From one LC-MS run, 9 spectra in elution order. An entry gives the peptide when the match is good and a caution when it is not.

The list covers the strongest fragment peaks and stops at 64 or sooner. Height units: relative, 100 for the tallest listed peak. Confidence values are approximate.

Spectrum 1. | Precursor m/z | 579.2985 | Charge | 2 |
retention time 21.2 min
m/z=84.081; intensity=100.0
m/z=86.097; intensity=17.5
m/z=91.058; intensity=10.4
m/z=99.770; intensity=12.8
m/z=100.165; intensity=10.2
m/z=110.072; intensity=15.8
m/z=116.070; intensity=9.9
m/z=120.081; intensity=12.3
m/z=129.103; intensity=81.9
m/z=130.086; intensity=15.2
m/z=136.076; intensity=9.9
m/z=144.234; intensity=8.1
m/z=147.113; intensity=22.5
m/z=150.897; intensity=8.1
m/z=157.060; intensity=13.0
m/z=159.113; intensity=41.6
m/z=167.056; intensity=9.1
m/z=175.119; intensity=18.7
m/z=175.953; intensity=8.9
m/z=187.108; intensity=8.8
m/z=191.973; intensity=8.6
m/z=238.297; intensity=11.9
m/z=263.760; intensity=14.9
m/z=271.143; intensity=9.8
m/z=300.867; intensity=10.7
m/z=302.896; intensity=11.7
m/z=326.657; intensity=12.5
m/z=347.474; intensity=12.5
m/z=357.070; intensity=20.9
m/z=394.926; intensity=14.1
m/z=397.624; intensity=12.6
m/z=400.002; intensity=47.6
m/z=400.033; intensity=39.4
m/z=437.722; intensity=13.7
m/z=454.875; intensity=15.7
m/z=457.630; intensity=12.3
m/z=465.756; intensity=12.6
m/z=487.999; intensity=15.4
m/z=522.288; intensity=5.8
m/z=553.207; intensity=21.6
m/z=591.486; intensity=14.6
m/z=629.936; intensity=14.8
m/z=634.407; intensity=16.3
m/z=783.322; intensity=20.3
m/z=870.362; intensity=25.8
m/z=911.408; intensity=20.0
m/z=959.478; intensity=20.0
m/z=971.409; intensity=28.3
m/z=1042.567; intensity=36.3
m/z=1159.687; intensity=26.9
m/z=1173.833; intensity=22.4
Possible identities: not identified
Measured neutral mass: 1156.582 Da

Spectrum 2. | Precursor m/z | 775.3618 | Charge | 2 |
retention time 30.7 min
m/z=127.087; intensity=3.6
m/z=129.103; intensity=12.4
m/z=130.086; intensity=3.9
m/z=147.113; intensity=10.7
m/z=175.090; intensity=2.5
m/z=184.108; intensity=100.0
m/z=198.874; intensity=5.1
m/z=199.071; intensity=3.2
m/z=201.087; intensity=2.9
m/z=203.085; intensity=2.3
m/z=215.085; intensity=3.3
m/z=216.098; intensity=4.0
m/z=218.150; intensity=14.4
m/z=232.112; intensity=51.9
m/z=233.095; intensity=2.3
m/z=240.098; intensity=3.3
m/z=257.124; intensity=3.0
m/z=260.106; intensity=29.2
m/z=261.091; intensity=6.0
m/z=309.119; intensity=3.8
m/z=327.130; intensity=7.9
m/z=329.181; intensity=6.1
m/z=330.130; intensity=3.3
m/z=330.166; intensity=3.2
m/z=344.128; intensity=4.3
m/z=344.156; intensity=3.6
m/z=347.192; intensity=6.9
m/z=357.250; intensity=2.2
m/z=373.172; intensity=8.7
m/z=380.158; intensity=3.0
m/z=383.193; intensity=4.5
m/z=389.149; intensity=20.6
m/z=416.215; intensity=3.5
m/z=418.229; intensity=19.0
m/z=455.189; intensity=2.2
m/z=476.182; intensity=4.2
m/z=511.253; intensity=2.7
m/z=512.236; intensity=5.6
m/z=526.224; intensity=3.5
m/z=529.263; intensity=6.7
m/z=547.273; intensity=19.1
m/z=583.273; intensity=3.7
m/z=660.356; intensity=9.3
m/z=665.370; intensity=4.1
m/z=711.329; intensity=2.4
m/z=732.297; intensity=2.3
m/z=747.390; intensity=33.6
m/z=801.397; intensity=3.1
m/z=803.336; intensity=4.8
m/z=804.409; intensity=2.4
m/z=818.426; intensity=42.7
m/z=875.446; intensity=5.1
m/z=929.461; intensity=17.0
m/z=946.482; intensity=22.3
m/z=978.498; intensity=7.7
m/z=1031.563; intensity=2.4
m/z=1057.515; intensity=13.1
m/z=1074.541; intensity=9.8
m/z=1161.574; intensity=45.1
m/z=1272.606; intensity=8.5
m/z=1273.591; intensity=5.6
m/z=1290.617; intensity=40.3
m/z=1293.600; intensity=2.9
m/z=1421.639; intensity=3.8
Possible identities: no confident match
Measured neutral mass: 1548.709 Da

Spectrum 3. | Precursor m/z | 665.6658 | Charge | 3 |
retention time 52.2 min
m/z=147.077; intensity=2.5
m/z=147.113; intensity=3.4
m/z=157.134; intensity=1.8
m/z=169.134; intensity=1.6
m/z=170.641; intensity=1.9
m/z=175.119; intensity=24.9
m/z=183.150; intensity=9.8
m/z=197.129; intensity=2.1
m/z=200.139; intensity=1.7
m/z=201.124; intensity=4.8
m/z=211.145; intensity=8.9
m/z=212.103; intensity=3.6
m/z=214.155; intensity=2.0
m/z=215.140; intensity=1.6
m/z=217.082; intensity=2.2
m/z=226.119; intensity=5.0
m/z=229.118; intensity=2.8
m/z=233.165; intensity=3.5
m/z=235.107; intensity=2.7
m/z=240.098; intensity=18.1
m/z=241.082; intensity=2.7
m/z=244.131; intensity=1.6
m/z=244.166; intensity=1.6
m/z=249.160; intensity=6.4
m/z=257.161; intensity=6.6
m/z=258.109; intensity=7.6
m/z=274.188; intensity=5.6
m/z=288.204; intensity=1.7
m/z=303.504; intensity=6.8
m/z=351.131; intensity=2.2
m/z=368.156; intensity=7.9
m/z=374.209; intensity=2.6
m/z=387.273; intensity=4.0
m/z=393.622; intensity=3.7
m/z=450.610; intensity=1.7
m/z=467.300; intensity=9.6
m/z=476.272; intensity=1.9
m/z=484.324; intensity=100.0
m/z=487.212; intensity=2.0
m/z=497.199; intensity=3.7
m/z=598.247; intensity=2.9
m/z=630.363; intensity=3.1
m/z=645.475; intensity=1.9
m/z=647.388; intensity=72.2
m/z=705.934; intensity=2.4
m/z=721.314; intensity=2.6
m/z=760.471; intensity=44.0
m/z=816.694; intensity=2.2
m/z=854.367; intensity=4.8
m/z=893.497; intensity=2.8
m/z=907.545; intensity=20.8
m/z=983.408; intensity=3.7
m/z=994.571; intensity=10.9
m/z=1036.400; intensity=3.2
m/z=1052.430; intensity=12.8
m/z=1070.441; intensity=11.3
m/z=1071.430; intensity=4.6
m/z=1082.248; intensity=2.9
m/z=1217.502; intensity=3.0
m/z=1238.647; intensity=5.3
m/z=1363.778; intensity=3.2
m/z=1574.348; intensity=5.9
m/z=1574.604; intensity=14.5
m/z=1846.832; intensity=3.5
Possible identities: unknown
Measured neutral mass: 1993.976 Da

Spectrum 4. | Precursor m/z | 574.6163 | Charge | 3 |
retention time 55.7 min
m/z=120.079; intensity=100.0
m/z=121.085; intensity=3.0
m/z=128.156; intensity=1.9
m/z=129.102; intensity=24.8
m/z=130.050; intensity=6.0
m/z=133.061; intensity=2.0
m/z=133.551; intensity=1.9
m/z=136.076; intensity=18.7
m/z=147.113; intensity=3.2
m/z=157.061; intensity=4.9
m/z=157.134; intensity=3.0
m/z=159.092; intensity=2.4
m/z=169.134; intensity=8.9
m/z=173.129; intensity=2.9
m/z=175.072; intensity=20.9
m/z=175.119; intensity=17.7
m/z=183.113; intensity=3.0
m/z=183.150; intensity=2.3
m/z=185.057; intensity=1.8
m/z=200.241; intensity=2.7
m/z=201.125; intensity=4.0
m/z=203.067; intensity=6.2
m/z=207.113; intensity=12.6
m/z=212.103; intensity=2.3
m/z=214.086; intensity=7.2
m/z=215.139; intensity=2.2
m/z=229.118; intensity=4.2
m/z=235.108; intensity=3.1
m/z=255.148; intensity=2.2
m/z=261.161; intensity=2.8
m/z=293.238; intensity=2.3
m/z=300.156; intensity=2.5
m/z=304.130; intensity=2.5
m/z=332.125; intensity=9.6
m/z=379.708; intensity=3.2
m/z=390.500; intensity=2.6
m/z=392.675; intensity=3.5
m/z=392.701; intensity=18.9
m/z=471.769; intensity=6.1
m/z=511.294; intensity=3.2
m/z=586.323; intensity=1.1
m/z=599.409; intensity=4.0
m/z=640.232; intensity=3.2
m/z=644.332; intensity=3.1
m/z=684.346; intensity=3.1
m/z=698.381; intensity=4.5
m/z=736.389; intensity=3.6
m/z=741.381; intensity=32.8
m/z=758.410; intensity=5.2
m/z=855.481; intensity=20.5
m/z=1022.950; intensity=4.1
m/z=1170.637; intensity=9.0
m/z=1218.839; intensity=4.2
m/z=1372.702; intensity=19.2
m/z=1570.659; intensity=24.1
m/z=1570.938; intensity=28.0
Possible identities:
- DSFSDLDALPC[Carbamidomethyl]GLRR: fairly high
Mods: carbamidomethylation on C11 | Share of listed intensity explained: 52% | Measured neutral mass: 1720.827 Da
Peaks accounted for: 120.079 -> immonium F, 175.072 -> a2, 175.119 -> y1, 185.057 -> b2-H2O, 201.125 -> DL-CO internal, 203.067 -> b2, 207.113 -> SF-CO internal, 229.118 -> DL internal, 235.108 -> SF internal, 300.156 -> LDA internal, 332.125 -> b3-H2O, 379.708 -> y6^2, 471.769 -> y8^2, 644.332 -> y5-NH3, 741.381 -> y6-NH3, 758.410 -> y6, 1170.637 -> y10, 1372.702 -> y12

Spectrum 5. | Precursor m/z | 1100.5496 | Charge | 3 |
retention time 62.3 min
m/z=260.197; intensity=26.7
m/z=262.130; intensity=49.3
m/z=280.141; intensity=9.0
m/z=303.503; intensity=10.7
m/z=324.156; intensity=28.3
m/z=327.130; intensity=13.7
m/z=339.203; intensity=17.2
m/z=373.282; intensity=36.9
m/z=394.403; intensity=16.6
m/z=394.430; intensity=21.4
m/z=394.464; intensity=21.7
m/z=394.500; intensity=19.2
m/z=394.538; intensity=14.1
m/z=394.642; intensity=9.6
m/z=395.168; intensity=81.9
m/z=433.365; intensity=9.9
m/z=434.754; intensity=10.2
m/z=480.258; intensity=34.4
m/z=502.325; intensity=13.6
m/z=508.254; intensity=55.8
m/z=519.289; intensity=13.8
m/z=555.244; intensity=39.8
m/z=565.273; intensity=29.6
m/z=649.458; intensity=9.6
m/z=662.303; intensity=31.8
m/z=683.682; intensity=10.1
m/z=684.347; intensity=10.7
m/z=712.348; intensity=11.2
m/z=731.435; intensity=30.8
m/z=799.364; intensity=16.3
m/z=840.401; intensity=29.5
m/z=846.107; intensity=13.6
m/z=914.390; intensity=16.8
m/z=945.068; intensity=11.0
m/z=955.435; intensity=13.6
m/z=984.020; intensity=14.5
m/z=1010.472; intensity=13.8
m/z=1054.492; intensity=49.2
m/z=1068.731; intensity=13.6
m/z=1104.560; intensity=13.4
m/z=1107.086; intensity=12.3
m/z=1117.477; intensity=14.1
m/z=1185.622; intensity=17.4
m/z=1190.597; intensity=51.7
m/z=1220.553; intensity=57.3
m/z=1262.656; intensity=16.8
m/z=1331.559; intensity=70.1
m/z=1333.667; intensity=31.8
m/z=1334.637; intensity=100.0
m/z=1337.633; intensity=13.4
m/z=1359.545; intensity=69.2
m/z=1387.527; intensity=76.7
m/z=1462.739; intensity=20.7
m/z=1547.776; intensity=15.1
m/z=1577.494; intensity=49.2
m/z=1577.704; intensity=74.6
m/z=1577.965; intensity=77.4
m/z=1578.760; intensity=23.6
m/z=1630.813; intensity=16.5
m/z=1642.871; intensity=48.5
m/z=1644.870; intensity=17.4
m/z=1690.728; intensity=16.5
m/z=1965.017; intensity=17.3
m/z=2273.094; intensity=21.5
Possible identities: no confident match
Measured neutral mass: 3298.627 Da

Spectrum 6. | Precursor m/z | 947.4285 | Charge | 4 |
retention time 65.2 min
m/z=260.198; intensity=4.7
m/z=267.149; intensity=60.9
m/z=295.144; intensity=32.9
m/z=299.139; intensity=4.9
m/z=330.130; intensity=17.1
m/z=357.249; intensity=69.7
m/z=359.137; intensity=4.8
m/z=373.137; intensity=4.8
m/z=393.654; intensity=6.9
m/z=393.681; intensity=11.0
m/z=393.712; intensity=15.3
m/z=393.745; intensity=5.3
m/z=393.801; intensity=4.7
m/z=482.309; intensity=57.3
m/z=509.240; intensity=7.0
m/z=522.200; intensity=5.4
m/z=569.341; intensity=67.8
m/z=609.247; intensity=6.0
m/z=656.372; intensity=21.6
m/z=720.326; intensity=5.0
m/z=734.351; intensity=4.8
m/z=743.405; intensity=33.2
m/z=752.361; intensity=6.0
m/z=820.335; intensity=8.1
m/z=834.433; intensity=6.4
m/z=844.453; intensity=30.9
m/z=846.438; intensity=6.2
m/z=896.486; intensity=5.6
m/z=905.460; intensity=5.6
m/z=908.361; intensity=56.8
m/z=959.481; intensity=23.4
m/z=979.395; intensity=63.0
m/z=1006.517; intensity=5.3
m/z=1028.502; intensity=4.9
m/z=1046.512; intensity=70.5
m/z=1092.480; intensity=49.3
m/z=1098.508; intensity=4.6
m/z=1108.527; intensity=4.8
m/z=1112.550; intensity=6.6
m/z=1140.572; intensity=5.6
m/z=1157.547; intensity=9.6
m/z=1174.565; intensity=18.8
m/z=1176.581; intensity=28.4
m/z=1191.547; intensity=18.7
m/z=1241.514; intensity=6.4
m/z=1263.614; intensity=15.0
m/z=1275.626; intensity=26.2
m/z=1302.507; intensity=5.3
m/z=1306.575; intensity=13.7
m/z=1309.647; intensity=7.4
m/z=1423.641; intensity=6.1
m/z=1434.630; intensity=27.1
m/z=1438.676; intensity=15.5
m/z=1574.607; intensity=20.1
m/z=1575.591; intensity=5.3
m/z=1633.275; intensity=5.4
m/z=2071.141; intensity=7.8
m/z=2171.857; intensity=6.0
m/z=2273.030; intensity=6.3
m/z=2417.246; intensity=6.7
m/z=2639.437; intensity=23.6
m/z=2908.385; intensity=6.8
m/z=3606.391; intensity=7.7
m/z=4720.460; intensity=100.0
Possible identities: unassigned
Measured neutral mass: 3785.685 Da

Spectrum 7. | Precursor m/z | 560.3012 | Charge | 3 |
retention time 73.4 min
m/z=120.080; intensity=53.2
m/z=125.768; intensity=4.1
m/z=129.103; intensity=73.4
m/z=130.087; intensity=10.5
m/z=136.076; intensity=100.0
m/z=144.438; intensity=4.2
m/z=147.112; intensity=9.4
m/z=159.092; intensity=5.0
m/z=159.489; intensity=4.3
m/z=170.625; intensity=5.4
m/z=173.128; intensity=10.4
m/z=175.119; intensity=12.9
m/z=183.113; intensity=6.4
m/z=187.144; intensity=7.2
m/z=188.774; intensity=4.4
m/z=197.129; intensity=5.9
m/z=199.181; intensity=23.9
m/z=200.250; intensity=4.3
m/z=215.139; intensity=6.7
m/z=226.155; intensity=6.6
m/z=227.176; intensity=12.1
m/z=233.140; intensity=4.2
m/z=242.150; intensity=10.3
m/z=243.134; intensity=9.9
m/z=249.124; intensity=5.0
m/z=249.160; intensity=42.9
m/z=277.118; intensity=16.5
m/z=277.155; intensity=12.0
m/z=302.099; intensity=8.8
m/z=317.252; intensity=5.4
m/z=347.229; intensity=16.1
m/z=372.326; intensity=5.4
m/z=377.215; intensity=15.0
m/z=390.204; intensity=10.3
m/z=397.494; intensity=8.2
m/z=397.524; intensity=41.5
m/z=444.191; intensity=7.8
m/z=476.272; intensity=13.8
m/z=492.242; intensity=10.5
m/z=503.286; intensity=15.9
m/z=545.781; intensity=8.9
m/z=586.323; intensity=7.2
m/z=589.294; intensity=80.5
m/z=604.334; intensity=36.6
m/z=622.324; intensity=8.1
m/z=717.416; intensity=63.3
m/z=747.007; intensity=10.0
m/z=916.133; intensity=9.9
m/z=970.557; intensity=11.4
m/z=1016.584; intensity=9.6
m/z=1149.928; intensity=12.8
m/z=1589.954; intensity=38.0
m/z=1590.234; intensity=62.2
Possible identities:
- YLEGDLGTIIQESLK: fairly high
Mods: none | Share of listed intensity explained: 41% | Measured neutral mass: 1677.882 Da
Peaks accounted for: 129.103 -> y1-H2O, 130.087 -> y1-NH3, 136.076 -> immonium Y, 147.112 -> y1, 249.160 -> a2, 277.155 -> b2, 302.099 -> EGD internal, 347.229 -> y3, 476.272 -> y4, 586.323 -> y5-H2O, 604.334 -> y5, 717.416 -> y6, 970.557 -> y9-H2O
Looks chimeric with: IIFELFNDVPDTTR, charge 3, m/z 560.62; its peaks: 175.119 -> y1, 227.176 -> b2, 377.215 -> y3, 492.242 -> y4, 503.286 -> b4, 589.294 -> y5

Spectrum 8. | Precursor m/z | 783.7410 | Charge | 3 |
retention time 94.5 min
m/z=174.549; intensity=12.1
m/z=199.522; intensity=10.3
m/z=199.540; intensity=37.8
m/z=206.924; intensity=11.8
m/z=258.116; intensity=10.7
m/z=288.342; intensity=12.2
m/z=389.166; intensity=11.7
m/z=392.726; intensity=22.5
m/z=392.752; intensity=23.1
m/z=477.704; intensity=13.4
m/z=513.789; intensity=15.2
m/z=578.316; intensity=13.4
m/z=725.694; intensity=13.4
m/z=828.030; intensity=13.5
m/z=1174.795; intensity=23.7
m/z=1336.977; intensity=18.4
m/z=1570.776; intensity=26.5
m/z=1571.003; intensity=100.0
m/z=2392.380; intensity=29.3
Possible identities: unassigned
Measured neutral mass: 2348.201 Da

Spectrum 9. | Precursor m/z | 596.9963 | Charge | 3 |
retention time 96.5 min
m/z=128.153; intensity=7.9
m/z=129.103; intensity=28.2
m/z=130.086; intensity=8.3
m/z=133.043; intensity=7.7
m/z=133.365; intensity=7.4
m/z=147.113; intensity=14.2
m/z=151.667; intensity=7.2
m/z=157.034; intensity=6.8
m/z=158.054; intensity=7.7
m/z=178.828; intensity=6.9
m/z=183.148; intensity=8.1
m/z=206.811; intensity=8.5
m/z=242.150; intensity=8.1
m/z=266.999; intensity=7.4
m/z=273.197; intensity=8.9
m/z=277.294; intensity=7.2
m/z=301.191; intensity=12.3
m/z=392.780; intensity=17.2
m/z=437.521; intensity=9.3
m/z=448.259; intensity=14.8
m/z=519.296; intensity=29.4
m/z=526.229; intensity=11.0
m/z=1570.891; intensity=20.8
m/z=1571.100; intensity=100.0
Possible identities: no confident match
Measured neutral mass: 1787.967 Da

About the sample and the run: The analysed material came from Schistosoma mansoni. The sample: material: esophageal fragment; time: adult, 45 days after mouse infection. Digestion enzyme: trypsin.